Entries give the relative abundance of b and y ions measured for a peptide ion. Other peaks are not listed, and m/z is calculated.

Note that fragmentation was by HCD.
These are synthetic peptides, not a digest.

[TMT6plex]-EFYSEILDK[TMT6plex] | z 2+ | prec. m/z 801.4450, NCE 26
(359.213; 35) b1
(376.276; 100) y1
(491.303; 19) y2
(506.281; 24) b2
(604.387; 22) y3
(669.345; 21) b3
(717.471; 16) y4
(756.377; 10) b4
(846.513; 8) y5
(885.419; 26) b5
(933.545; 23) y6
(998.503; 21) b6
(1096.609; 16) y7
(1111.587; 12) b7
(1226.614; 57) b8
(1243.677; 22) y8

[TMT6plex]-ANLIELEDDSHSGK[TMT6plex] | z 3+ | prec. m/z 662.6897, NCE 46
(301.207; 23) b1
(329.198; 5) y4++
(376.276; 13) y1
(415.250; 86) b2
(433.297; 41) y2
(520.329; 78) y3
(528.334; 100) b3
(641.418; 42) b4
(657.388; 7) y4
(744.420; 4) y5
(770.461; 48) b5
(859.447; 1) y6
(883.545; 5) b6
(974.474; 1) y7
(1012.588; 2) b7
(1127.615; 2) b8
(1242.641; 3) b9

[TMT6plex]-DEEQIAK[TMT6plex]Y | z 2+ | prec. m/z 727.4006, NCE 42
(345.197; 34) b1
(474.240; 27) b2
(539.339; 18) y2
(603.282; 53) b3
(610.376; 28) y3
(636.864; 5) b7++
(723.460; 10) y4
(731.341; 100) b4
(844.425; 36) b5
(851.519; 7) y5
(915.462; 22) b6
(980.561; 4) y6
(1109.604; 5) y7

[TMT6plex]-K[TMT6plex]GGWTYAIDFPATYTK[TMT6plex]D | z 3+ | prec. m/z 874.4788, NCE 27
(444.279; 2) b4++
(491.303; 5) y2
(494.803; 7) b5++
(512.779; 24) y7++
(576.334; 14) b6++
(586.313; 7) y8++
(587.428; 1) b1
(592.350; 11) y3
(611.853; 42) b7++
(668.395; 29) b8++
(725.908; 100) b9++
(755.414; 11) y4
(799.443; 53) b10++
(847.969; 4) b11++
(856.461; 12) y5
(883.488; 6) b12++
(887.550; 1) b4
(927.498; 8) y6
(934.011; 3) b13++
(988.598; 1) b5
(1024.551; 43) y7
(1151.661; 1) b6
(1171.620; 10) y8
(1222.698; 2) b7
(1286.647; 9) y9
(1335.782; 2) b8
(1399.731; 2) y10
(1450.809; 4) b9
(1470.768; 1) y11
(1597.878; 3) b10

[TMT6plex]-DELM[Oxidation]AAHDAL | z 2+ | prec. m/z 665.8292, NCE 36
(132.102; 3) y1
(345.197; 25) b1
(455.225; 33) y4
(474.240; 25) b2
(507.250; 25) b7++
(526.262; 10) y5
(564.763; 100) b8++
(587.324; 46) b3
(600.282; 12) b9++
(734.359; 35) b4
(805.396; 51) b5
(876.433; 65) b6

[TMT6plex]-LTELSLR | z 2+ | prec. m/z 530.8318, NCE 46
(175.119; 100) y1
(288.203; 9) y2
(343.254; 36) b1
(375.235; 7) y3
(444.302; 28) b2
(488.319; 27) y4
(573.345; 93) b3
(617.362; 7) y5
(686.429; 34) b4
(718.409; 12) y6
(773.461; 15) b5

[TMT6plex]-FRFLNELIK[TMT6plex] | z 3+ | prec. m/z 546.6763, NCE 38
(267.173; 20) b2++
(376.276; 98) y1
(397.250; 5) b4++
(454.271; 14) b5++
(489.360; 100) y2
(518.792; 69) b6++
(575.335; 46) b7++
(602.444; 40) y3
(631.395; 6) y8++
(631.877; 25) b8++
(731.486; 17) y4
(845.529; 14) y5
(907.535; 5) b5
(958.613; 5) y6
(1036.578; 15) b6
(1149.662; 9) b7

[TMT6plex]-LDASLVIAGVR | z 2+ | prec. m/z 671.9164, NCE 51
(175.119; 71) y1
(274.187; 4) y2
(331.209; 9) y3
(343.254; 18) b1
(402.246; 8) y4
(458.281; 66) b2
(515.330; 5) y5
(529.318; 34) b3
(614.398; 3) y6
(616.350; 100) b4
(727.482; 3) y7
(729.434; 45) b5
(814.515; 2) y8
(828.503; 16) b6
(885.552; 12) y9
(941.587; 2) b7
(1000.579; 3) y10

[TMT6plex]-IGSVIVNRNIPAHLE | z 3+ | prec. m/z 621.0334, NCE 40
(148.060; 12) y1
(261.145; 16) y2
(343.254; 14) b1
(398.203; 13) y3
(400.276; 4) b2
(469.241; 1) y4
(487.308; 13) b3
(534.840; 16) b8++
(566.293; 5) y5
(586.376; 24) b4
(591.861; 52) b9++
(648.404; 48) b10++
(696.930; 51) b11++
(699.460; 17) b5
(732.448; 100) b12++
(798.529; 7) b6
(800.978; 5) b13++
(912.572; 2) b7
(1295.800; 1) b10